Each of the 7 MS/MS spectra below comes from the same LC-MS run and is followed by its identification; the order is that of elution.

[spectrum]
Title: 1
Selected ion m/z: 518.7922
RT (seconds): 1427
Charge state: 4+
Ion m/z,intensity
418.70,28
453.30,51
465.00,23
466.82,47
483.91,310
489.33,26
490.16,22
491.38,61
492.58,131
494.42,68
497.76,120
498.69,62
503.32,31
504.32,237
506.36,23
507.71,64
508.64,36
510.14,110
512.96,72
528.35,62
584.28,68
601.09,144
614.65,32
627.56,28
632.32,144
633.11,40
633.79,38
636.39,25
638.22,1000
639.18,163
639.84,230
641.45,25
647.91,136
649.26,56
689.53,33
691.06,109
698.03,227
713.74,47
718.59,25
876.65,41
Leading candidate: [TMTpro]-ADREEHTQPK[TMTpro]PR, 0.99
Source protein: LIM domain and actin-binding protein 1 (Lima1, Q9ERG0) | Residues: 118-129 | Organism: Mus musculus
Peaks accounted for: b2 +[TMTpro]-AD at 491.38, b8(2+) at 636.39, b10(3+) +PK[TMTpro] at 601.09, y8-H2O(2+) at 639.84

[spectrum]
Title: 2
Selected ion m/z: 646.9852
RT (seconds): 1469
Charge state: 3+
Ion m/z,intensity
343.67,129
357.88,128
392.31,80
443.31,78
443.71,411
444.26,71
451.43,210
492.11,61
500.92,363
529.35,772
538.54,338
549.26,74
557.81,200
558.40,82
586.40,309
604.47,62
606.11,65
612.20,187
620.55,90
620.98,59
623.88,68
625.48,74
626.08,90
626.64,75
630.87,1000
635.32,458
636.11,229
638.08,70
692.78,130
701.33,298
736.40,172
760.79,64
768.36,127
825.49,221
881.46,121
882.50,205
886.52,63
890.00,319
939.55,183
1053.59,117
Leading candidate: [TMTpro]-SHGGAGDNGGGDDSK[TMTpro], 0.99
Source protein: SPARC-like protein 1 (Sparcl1, P70663) | Residues: 328-342 | Organism: Mus musculus
Peaks accounted for: y1 +K[TMTpro] at 451.43, y2 +S at 538.54, y4 +DD at 768.36, y5 +G at 825.49, y6 +G at 882.50, y7 +G at 939.55, y8 +N at 1053.59, b1 +[TMTpro]-S at 392.31, b5(2+) at 357.88, b7 +GD at 886.52, b7(2+) at 443.71, b8(2+) +N at 500.92, b10(2+) +GG at 557.81, b13(2+) +GDD at 701.33, y10-H2O(2+) at 604.47, b4-H2O at 625.48, a3 at 558.40, b2 or b9(2+) at 529.35, b3 or b11(2+) at 586.40

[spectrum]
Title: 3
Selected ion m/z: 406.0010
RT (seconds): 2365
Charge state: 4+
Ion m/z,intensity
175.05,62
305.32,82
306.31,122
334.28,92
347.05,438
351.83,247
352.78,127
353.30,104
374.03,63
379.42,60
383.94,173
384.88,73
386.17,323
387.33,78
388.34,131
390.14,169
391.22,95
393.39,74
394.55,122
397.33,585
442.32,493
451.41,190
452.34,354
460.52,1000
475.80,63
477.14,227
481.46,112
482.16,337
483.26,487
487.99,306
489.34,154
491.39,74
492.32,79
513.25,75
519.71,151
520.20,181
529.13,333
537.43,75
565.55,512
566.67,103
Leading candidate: [TMTpro]-FIHTK[TMTpro]PNR, 0.95
Peaks accounted for: y1 +R at 175.05, y3 +PN at 386.17, y5(2+) +TK[TMTpro] at 460.52, y6(2+) +H at 529.13, b1 +[TMTpro]-F at 452.34, b2 +I at 565.55, b3(2+) +H at 351.83, b7(3+) at 483.26, b4-H2O(2+) at 393.39, a2 at 537.43, y3 isotope at 387.33, b2 isotope at 566.67

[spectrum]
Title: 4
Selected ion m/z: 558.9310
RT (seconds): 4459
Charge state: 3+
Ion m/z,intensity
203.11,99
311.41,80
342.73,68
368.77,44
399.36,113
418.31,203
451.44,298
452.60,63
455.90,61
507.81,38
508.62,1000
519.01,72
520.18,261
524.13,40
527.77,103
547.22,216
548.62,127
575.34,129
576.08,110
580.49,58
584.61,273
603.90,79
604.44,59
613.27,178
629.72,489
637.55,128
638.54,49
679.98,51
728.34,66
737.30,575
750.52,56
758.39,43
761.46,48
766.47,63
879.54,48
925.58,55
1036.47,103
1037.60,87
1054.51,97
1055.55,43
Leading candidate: [Acetyl]-C[Carbamidomethyl]NTPTYC[Carbamidomethyl]DLGK[TMTpro], 0.99
Source protein: Non-selective voltage-gated ion channel VDAC3 (Vdac3, Q60931) | Residues: 2-12 | Organism: Mus musculus
Peaks accounted for: y1 +K[TMTpro] at 451.44, y2 +G at 508.62, y3(2+) +L at 311.41, y4(2+) +D at 368.77, y8(2+) at 629.72, y9(2+) +T at 679.98, y10(2+) +N at 737.30, b1 +[Acetyl]-C[Carbamidomethyl] at 203.11, b3 +NT at 418.31, b8 at 1054.51, b8(2+) at 527.77, b9(2+) +L at 584.61, y5-NH3 at 879.54, b6-H2O at 761.46, b8-H2O at 1036.47, b8-H2O(2+) at 519.01, b9-H2O(2+) at 575.34, b10-H2O(2+) at 603.90, y1 isotope at 452.60, b8 isotope at 1055.55

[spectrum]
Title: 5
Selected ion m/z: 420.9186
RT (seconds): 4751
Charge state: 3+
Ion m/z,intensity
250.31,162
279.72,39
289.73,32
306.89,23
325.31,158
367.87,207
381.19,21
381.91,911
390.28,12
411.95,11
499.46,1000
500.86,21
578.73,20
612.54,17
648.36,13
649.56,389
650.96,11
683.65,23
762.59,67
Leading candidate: [TMTpro]-LC[Carbamidomethyl]AIPNLR, 0.90
Source protein: Albumin (Alb, P07724) | Residues: 98-105 | Organism: Mus musculus
Peaks accounted for: y4 at 499.46, y4(2+) at 250.31, y5 +I at 612.54, y5(2+) at 306.89, y6 +A at 683.65, b3 +[TMTpro]-LC[Carbamidomethyl]A at 649.56, b3(2+) at 325.31, b4 +I at 762.59, b4(2+) at 381.91

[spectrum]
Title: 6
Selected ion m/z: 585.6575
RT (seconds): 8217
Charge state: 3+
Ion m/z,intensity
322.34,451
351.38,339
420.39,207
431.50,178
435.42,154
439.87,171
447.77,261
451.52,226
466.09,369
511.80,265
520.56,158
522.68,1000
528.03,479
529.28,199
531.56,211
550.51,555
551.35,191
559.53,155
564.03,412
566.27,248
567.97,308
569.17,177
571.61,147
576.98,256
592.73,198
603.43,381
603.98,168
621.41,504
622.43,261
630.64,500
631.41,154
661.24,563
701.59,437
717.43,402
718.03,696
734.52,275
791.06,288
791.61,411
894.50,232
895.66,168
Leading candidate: [TMTpro]-LLVAC[Carbamidomethyl]C[Carbamidomethyl]LADIFR, 0.99
Peaks accounted for: y2 +FR at 322.34, y3 +I at 435.42, y4 +D at 550.51, y5 +A at 621.41, y6 +L at 734.52, y7 +C[Carbamidomethyl] at 894.50, y7(2+) at 447.77, y8(2+) +C[Carbamidomethyl] at 528.03, b2 +[TMTpro]-LL at 531.56, b3 +V at 630.64, b4 +A at 701.59, b7(2+) +C[Carbamidomethyl]C[Carbamidomethyl]L at 567.97, b8(2+) +A at 603.43, b9(2+) +D at 661.24, b10(2+) +I at 717.43, b11(2+) +F at 791.06, y4 isotope at 551.35, y5 isotope at 622.43, y7 isotope at 895.66

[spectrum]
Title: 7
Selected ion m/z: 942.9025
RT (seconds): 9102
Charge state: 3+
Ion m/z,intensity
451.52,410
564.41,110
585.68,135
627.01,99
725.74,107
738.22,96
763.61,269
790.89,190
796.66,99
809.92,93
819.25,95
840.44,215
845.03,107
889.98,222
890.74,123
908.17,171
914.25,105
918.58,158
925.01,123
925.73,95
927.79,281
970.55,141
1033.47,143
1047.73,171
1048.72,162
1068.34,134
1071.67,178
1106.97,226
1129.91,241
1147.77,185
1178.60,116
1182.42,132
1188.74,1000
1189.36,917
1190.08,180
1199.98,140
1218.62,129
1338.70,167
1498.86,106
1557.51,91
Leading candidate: [TMTpro]-NGQLIQLPVAEIVVGDIAQIK[TMTpro], 0.90
Source protein: Plasma membrane calcium-transporting ATPase 4 (Atp2b4, Q6Q477) | Residues: 195-215 | Organism: Mus musculus
Peaks accounted for: y1 +K[TMTpro] at 451.52, y2 +I at 564.41, y4 +AQ at 763.61, y7 +GDI at 1048.72, y8 +V at 1147.77, b7 at 1071.67, b12(2+) at 790.89, b13(2+) +V at 840.44, b14(2+) +V at 889.98, b15(2+) +G at 918.58, b18(2+) +DIA at 1068.34, b20(2+) +QI at 1188.74

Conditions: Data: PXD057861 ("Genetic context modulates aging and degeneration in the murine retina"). The sample was sourced from Mus musculus. Proteomics part of a multi-omics study of retinal aging across nine genetically diverse mouse strains (C57BL/6J, 129S1/SvImJ, NZO/HlLtJ, WSB/EiJ, CAST/EiJ, PWK/PhJ, NOD/ShiLtJ, A/J, BALB/cJ) at 4, 12 and 18+ months in both sexes. Retinal samples were randomized into TMTpro 16-plex multiplexes with a pooled carrier channel, so each run mixes strains and ages. Digested with trypsin. MS2 spectra: CID, acquired on Orbitrap Eclipse. Expect fragment mass errors of up to 0.5 m/z.